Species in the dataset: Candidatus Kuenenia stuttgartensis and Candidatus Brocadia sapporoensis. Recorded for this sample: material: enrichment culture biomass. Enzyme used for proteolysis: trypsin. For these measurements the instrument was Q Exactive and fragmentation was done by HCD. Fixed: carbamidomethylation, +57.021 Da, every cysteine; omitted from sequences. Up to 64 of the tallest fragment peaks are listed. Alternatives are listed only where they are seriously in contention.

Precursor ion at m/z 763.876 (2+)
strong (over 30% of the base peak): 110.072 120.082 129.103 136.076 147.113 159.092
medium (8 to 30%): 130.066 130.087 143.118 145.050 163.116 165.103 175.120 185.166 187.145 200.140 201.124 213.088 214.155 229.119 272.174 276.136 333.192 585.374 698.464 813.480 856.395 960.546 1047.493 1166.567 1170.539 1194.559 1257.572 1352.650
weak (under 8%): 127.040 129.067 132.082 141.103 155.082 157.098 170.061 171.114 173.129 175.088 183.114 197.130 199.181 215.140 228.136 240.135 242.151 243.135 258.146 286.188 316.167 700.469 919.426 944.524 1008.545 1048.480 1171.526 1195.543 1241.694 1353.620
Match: VGISWQPEQFWK plus a sodium ion in place of a proton (+21.982 Da), site not determined
Confidence: highly likely, 90%
Precursor neutral mass: 1525.737 Da
Explained peaks: 120.08 [imm(F)]; 129.10 [a2]; 159.09 [imm(W)]; 147.11 [y1]; 1166.57 [a10]; 130.09 [y1-NH3]; 856.40 [y6]; 333.19 [y2]; 201.12 [int. IS]; 1257.57 [y9]; 1047.49 [b9]; 143.12 [int. GI-CO]; 1352.65 [y10-H2O]; 1194.56 [b10]; 1170.54 [y8]; 276.14 [int. QF]; 1353.62 [y10-NH3]; 173.13 [int. IS-CO]; 258.15 [int. GIS]; 157.10 [b2]; 240.14 [int. GIS-H2O]; 183.11 [int. IS-H2O]; 171.11 [int. GI]; 919.43 [b8]; 316.17 [y2-NH3]